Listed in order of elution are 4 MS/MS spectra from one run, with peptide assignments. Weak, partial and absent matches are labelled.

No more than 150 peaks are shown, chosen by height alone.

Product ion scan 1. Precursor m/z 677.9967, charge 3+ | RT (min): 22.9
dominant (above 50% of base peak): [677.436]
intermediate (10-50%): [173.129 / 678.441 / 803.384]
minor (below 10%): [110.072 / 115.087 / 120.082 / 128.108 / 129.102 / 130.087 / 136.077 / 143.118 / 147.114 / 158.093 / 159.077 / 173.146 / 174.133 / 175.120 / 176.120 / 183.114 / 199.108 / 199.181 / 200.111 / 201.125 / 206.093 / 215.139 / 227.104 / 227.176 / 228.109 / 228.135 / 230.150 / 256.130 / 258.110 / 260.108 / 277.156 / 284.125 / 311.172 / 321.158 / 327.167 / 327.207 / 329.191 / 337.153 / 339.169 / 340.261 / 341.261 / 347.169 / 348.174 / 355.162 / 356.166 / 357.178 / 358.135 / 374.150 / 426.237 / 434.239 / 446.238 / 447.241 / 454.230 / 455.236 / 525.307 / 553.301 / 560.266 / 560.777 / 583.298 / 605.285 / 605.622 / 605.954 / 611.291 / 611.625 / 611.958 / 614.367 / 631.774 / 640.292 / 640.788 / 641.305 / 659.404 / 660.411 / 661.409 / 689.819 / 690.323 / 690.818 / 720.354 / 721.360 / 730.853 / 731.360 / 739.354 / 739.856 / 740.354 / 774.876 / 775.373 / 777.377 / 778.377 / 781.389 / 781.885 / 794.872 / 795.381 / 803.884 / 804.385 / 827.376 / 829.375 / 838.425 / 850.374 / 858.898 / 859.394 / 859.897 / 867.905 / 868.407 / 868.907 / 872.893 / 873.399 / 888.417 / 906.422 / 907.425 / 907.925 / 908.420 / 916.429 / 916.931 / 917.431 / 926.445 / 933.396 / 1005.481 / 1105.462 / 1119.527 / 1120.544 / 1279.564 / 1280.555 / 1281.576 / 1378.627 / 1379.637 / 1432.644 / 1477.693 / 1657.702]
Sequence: SIPEGAVVC[Carbamidomethyl]NVEH[Carbamidomethyl]HVGDR
Conf.: low
Not ruled out: SIPEGAVVC[Carbamidomethyl]NVE[Carbamidomethyl]HHVGDR - very low
Peak assignments, assuming the first: 175.120 [y1+]; 347.169 [y3+]; 446.238 [y4+]; 583.298 [y5+]; 777.377 [y6+]; 906.422 [y7+]; 1005.481 [y8+]; 1119.527 [y9+]; 560.266 [y9++]; 1279.564 [y10+]; 640.292 [y10++]; 1378.627 [y11+]; 689.819 [y11++]; 1477.693 [y12+]; 739.354 [y12++]; 774.876 [y13++]; 803.384 [y14++]; 867.905 [y15++]; 916.429 [y16++]; 611.291 [y16+++]; 201.125 [b2+]; 158.093 [y1-NH3+]; 888.417 [y7-H2O+]; 631.774 [y10-NH3++]; 794.872 [y14-NH3++]; 858.898 [y15-H2O++]; 859.394 [y15-NH3++]; 183.114 [b2-H2O+]; 1432.644 [b13-NH3+]; 173.129 [a2+]; 199.108 [internal PE-CO]; 227.104 [internal PE]; 228.135 [internal GAV]; 258.110 [internal EGA]; 260.108 [internal VC[Carbamidomethyl]]; 284.125 [internal PEG]; 327.207 [internal GAVV]; 355.162 [internal PEGA]; 357.178 [internal EGAV]; 374.150 [internal VC[Carbamidomethyl]N]; 454.230 [internal PEGAV]; 553.301 [internal PEGAVV]; 110.072 [imm. H]; 174.133 [a2+ 13C]; 200.111 [internal PE-CO 13C]; 228.109 [internal PE 13C]; 348.174 [y3+ 13C]; 356.166 [internal PEGA 13C]; 447.241 [y4+ 13C]; 455.236 [internal PEGAV 13C]; 611.625 [y16+++ 13C]; 611.958 [y16+++ 13C2]; 640.788 [y10++ 13C]; 690.323 [y11++ 13C]; 739.856 [y12++ 13C]; 740.354 [y12++ 13C2]; 775.373 [y13++ 13C]; 778.377 [y6+ 13C]; 803.884 [y14++ 13C]; 804.385 [y14++ 13C2]; 859.897 [y15-NH3++ 13C]; 868.407 [y15++ 13C]; 868.907 [y15++ 13C2]; 907.425 [y7+ 13C]; 908.420 [y7+ 13C2]; 916.931 [y16++ 13C]; 917.431 [y16++ 13C2]; 1379.637 [y11+ 13C]

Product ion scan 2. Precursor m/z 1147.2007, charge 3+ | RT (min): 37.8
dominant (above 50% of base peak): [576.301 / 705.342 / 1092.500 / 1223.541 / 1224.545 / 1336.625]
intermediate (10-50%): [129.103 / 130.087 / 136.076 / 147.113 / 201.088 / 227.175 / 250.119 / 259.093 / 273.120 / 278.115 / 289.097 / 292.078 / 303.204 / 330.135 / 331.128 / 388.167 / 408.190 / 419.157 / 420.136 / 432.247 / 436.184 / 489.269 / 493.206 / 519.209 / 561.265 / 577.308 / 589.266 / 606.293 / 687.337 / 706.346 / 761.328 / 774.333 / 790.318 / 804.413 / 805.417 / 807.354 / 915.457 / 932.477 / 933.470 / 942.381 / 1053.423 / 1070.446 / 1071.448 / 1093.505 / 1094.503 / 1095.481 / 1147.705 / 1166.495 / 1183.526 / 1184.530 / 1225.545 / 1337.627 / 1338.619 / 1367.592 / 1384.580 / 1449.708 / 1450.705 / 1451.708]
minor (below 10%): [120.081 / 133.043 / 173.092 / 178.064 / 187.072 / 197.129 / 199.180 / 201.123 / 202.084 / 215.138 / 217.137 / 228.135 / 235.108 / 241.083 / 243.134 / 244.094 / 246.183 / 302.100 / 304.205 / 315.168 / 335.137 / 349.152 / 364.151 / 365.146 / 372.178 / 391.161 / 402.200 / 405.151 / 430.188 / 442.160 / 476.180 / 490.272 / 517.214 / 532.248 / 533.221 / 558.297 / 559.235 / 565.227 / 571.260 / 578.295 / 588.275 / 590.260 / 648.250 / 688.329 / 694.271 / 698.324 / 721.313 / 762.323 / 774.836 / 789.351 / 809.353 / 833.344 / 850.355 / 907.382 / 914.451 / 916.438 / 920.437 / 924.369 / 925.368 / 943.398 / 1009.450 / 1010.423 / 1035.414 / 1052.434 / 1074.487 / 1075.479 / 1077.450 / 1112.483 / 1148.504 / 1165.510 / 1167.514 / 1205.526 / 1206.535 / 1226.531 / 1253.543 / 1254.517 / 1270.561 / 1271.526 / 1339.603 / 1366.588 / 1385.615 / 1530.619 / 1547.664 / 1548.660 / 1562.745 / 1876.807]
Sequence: ASNYGIDEGYLSNYAEEILIMC[Carbamidomethyl]QVESGEGVK via the M+1 peak
Conf.: very high
Molecular formula: C148H228N36O54S2 | Calculated monoisotopic mass: 3437.5643 Da | Intensity explained: 81% | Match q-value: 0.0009
Peak assignments: 147.113 [y1+]; 246.183 [y2+]; 303.204 [y3+]; 432.247 [y4+]; 489.269 [y5+]; 576.301 [y6+]; 705.342 [y7+]; 804.413 [y8+]; 932.477 [y9+]; 1092.500 [y10+]; 1223.541 [y11+]; 1336.625 [y12+]; 1449.708 [y13+]; 273.120 [b3+]; 436.184 [b4+]; 493.206 [b5+]; 606.293 [b6+]; 721.313 [b7+]; 850.355 [b8+]; 907.382 [b9+]; 1070.446 [b10+]; 1183.526 [b11+]; 1270.561 [b12+]; 1547.664 [b14+]; 1876.807 [b17+]; 129.103 [y1-H2O+]; 130.087 [y1-NH3+]; 558.297 [y6-H2O+]; 687.337 [y7-H2O+]; 914.451 [y9-H2O+]; 1074.487 [y10-H2O+]; 1205.526 [y11-H2O+]; 419.157 [b4-NH3+]; 476.180 [b5-NH3+]; 588.275 [b6-H2O+]; 589.266 [b6-NH3+]; 1052.434 [b10-H2O+]; 1053.423 [b10-NH3+]; 1165.510 [b11-H2O+]; 1166.495 [b11-NH3+]; 1253.543 [b12-NH3+]; 1366.588 [b13-H2O+]; 1367.592 [b13-NH3+]; 408.190 [a4+]; 578.295 [a6+]; 173.092 [internal AE-CO]; 187.072 [internal EG]; 199.180 [internal IL-CO]; 201.088 [internal AE]; 201.123 [internal LS]; 202.084 [internal SN]; 215.138 [internal EI-CO]; 227.175 [internal IL]; 228.135 [internal QV]; 235.108 [internal YA]; 241.083 [internal EE-H2O]; 243.134 [internal EI]; 244.094 [internal GEG]; 250.119 [internal NY-CO]; 259.093 [internal EE]; 278.115 [internal NY]; 289.097 [internal C[Carbamidomethyl]Q]; 292.078 [internal MC[Carbamidomethyl]]; 302.100 [internal DEG]; 315.168 [internal LSN]; 331.128 [internal SGEG]; 335.137 [internal NYG]; 349.152 [internal NYA]; 364.151 [internal YAE]; 365.146 [internal SNY]; 372.178 [internal EEI]; 388.167 [internal C[Carbamidomethyl]QV]; 420.136 [internal MC[Carbamidomethyl]Q]; 519.209 [internal MC[Carbamidomethyl]QV]; 533.221 [internal IMC[Carbamidomethyl]Q]; 133.043 [imm. C(cam)]; 136.076 [imm. Y]; 304.205 [y3+ 13C]; 490.272 [y5+ 13C]; 577.308 [y6+ 13C]; 706.346 [y7+ 13C]; 805.417 [y8+ 13C]; 915.457 [y9-H2O+ 13C]; 1071.448 [b10+ 13C]; 1093.505 [y10+ 13C]; 1094.503 [y10+ 13C2]; 1184.530 [b11+ 13C]; 1206.535 [y11-H2O+ 13C]; 1224.545 [y11+ 13C]; 1225.545 [y11+ 13C2]; 1337.627 [y12+ 13C]; 1338.619 [y12+ 13C2]; 1450.705 [y13+ 13C]; 1451.708 [y13+ 13C2]; 1548.660 [b14+ 13C]

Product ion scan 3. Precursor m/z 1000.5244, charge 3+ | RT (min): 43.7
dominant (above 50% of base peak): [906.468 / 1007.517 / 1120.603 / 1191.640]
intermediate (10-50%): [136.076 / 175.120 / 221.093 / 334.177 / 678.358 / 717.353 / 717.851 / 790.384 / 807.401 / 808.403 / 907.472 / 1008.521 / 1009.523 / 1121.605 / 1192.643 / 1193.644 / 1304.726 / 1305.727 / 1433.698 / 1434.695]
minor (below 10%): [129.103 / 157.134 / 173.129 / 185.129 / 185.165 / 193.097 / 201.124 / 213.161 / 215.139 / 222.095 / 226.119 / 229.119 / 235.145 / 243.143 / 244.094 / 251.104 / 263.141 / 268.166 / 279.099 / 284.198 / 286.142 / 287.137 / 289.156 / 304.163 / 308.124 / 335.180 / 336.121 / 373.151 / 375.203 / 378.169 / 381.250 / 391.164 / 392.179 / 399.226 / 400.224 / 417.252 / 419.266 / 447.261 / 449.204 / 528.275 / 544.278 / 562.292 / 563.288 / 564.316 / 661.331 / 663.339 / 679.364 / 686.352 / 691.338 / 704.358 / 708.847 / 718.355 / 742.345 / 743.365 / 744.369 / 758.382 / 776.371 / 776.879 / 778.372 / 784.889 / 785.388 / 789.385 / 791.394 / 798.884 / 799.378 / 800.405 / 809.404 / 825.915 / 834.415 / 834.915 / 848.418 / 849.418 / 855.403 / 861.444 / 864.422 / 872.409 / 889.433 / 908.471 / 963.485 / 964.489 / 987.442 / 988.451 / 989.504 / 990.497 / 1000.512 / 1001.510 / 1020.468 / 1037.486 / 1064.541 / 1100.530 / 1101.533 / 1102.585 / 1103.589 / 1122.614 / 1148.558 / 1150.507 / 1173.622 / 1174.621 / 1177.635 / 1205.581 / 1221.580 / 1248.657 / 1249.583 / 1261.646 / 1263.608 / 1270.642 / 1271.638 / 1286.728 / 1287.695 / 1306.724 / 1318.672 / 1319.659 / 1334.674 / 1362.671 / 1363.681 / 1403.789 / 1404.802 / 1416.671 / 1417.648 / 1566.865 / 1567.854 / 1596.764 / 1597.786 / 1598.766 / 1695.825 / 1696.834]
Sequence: YGLLDESQNKLD[Carbamidomethyl]YVLALTVENFLER
Conf.: low
Not ruled out: YGLLDESQNK[Carbamidomethyl]LDYVLALTVENFLER - very low
Peak assignments, assuming the first: 175.120 [y1+]; 304.163 [y2+]; 417.252 [y3+]; 564.316 [y4+]; 678.358 [y5+]; 807.401 [y6+]; 906.468 [y7+]; 1007.517 [y8+]; 1120.603 [y9+]; 1191.640 [y10+]; 1304.726 [y11+]; 1403.789 [y12+]; 1566.865 [y13+]; 221.093 [b2+]; 334.177 [b3+]; 447.261 [b4+]; 562.292 [b5+]; 691.338 [b6+]; 778.372 [b7+]; 1020.468 [b9+]; 1148.558 [b10+]; 1261.646 [b11+]; 1433.698 [b12+]; 717.353 [b12++]; 1596.764 [b13+]; 798.884 [b13++]; 1695.825 [b14+]; 848.418 [b14++]; 287.137 [y2-NH3+]; 400.224 [y3-NH3+]; 661.331 [y5-NH3+]; 789.385 [y6-H2O+]; 989.504 [y8-H2O+]; 990.497 [y8-NH3+]; 1102.585 [y9-H2O+]; 1173.622 [y10-H2O+]; 1287.695 [y11-NH3+]; 861.444 [y14-NH3++]; 544.278 [b5-H2O+]; 1416.671 [b12-NH3+]; 193.097 [a2+]; 419.266 [a4+]; 663.339 [a6+]; 157.134 [internal LA-CO]; 173.129 [internal TV-CO]; 185.129 [internal LA]; 185.165 [internal VL-CO]; 201.124 [internal TV]; 213.161 [internal VL]; 215.139 [internal LT]; 229.119 [internal LD]; 235.145 [internal YV-CO]; 244.094 [internal EN]; 263.141 [internal YV]; 284.198 [internal GLL]; 286.142 [internal LD[Carbamidomethyl]]; 308.124 [internal D[Carbamidomethyl]Y-CO]; 336.121 [internal D[Carbamidomethyl]Y]; 373.151 [internal ENF-H2O]; 375.203 [internal NFL]; 391.164 [internal ENF]; 399.226 [internal GLLD]; 449.204 [internal LD[Carbamidomethyl]Y]; 136.076 [imm. Y]; 222.095 [b2+ 13C]; 335.180 [b3+ 13C]; 679.364 [y5+ 13C]; 717.851 [b12++ 13C]; 718.355 [b12++ 13C2]; 808.403 [y6+ 13C]; 809.404 [y6+ 13C2]; 907.472 [y7+ 13C]; 908.471 [y7+ 13C2]; 1008.521 [y8+ 13C]; 1009.523 [y8+ 13C2]; 1103.589 [y9-H2O+ 13C]; 1121.605 [y9+ 13C]; 1122.614 [y9+ 13C2]; 1174.621 [y10-H2O+ 13C]; 1192.643 [y10+ 13C]; 1193.644 [y10+ 13C2]; 1305.727 [y11+ 13C]; 1306.724 [y11+ 13C2]; 1404.802 [y12+ 13C]; 1434.695 [b12+ 13C]; 1696.834 [b14+ 13C]

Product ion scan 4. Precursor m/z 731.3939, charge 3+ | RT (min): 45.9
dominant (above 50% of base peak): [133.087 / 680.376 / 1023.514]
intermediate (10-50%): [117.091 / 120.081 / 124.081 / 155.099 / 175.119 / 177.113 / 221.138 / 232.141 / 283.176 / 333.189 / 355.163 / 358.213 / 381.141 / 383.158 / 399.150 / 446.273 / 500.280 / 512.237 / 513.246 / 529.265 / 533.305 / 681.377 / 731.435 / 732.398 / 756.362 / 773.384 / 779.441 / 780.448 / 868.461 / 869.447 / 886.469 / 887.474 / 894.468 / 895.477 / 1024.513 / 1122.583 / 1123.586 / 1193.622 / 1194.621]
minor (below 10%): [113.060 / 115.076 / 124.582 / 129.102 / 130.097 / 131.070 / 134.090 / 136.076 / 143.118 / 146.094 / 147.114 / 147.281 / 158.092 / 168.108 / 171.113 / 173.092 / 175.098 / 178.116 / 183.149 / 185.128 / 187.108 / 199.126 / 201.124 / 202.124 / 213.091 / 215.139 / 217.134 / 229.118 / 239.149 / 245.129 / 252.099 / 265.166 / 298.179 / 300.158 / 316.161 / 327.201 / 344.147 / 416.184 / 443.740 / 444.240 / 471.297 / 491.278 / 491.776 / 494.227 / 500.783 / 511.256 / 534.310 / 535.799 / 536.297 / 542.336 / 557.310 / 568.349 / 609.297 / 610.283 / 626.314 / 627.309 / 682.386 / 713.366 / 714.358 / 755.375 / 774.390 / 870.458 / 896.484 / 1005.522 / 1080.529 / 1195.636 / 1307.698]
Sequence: QTE[Carbamidomethyl]LPFLLAVEDVFSITGR
Conf.: moderate
Peak assignments: 175.119 [y1+]; 232.141 [y2+]; 333.189 [y3+]; 446.273 [y4+]; 533.305 [y5+]; 680.376 [y6+]; 779.441 [y7+]; 894.468 [y8+]; 1023.514 [y9+]; 1122.583 [y10+]; 1193.622 [y11+]; 416.184 [b3+]; 529.265 [b4+]; 626.314 [b5+]; 773.384 [b6+]; 886.469 [b7+]; 158.092 [y1-NH3+]; 316.161 [y3-NH3+]; 213.091 [b2-NH3+]; 399.150 [b3-NH3+]; 511.256 [b4-H2O+]; 512.237 [b4-NH3+]; 609.297 [b5-NH3+]; 755.375 [b6-H2O+]; 756.362 [b6-NH3+]; 868.461 [b7-H2O+]; 869.447 [b7-NH3+]; 143.118 [internal AV-CO]; 171.113 [internal AV]; 185.128 [internal LA]; 201.124 [internal SI]; 215.139 [internal IT]; 217.134 [internal PF-CO]; 229.118 [internal VE]; 245.129 [internal PF]; 300.158 [internal E[Carbamidomethyl]L]; 344.147 [internal VED]; 358.213 [internal LPF]; 471.297 [internal LPFL]; 542.336 [internal PFLLA]; 120.081 [imm. F]; 534.310 [y5+ 13C]; 681.377 [y6+ 13C]; 682.386 [y6+ 13C2]; 774.390 [b6+ 13C]; 780.448 [y7+ 13C]; 870.458 [b7-NH3+ 13C]; 887.474 [b7+ 13C]; 895.477 [y8+ 13C]; 896.484 [y8+ 13C2]; 1024.513 [y9+ 13C]; 1123.586 [y10+ 13C]; 1194.621 [y11+ 13C]

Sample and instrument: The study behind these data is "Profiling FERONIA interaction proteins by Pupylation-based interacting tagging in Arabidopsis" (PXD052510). Sample organism: Arabidopsis thaliana. Sample details: strain: Col-0; extract: anti-FLAG immunoprecipitation of pupylated proteins. Digestion enzyme: trypsin. How were the spectra acquired? On Orbitrap Fusion Lumos, using HCD.